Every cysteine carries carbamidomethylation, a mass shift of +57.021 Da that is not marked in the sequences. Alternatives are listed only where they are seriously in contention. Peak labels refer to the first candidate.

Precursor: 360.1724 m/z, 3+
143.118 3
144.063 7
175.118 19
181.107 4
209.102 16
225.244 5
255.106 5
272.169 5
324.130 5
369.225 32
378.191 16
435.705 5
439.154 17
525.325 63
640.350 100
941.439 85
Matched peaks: 175.118 = y1 +R, 272.169 = y2 +P, 369.225 = y3 +P, 525.325 = y4 +R, 640.350 = y5 +D, 378.191 = y6²⁺ +D, 435.705 = y7²⁺ +D, 941.439 = y8 +A, 209.102 = b2 +HA, 324.130 = b3 +D, 439.154 = b4 +D, 181.107 = a2
First choice: HADDDRPPR - 99%
PTMs: none
Share of listed intensity explained: 95%
Backbone bonds with an ion: 8 of 8

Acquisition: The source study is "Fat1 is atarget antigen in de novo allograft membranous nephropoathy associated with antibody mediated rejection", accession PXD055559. Material from Homo sapiens was analysed. Digested with trypsin. Instrument for these spectra: Q Exactive.